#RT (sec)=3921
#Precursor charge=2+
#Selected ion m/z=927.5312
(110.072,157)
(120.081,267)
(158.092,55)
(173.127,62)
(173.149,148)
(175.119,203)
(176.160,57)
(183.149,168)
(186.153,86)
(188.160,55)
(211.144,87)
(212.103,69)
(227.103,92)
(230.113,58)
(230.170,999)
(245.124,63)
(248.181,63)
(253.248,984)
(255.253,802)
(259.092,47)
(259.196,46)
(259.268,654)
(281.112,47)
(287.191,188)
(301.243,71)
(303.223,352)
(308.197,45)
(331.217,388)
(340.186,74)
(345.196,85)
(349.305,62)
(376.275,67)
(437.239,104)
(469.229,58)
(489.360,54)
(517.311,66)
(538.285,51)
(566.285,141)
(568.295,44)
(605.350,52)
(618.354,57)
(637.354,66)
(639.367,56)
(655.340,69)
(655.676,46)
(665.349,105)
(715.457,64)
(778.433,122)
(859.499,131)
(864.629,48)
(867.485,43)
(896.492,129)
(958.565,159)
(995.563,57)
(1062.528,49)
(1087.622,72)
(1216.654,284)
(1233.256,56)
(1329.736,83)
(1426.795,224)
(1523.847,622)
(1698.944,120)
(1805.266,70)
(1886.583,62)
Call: [TMT6plex]-TPPIEEVIQTGVVSR
Estimated confidence: confident
Mods: a TMT 6/10/11-plex tag on the N-terminus
Chemical formula: C79[13C]4H141N20[15N]O26
Calculated mass: 1853.0461 Da
Precursor mass error: +0.9 ppm
Bonds covered: 10 of 14
Stretches of unproven order: I8-Q9, G11-S14
Identified fragments:
158.092  y1-NH3
175.119  y1
230.170  whole tag
245.124  y2-NH3
303.223  a1
308.197  PPI internal
331.217  b1
340.186  PIE internal
437.239  PPIE internal
469.229  PIEE internal
517.311  y5
566.285  PPIEE internal
568.295  PIEEV internal
618.354  y6
665.349  PPIEEV internal
859.499  y8
896.492  b6
958.565  y9
995.563  b7
1087.622  y10
1216.654  y11
1329.736  y12
1426.795  y13
1523.847  y14

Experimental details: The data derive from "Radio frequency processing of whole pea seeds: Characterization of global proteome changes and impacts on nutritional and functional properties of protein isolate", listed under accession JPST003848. The sample was taken from Lathyrus oleraceus subsp. oleraceus. Digestion of the proteins employed trypsin. Data acquired on Q Exactive.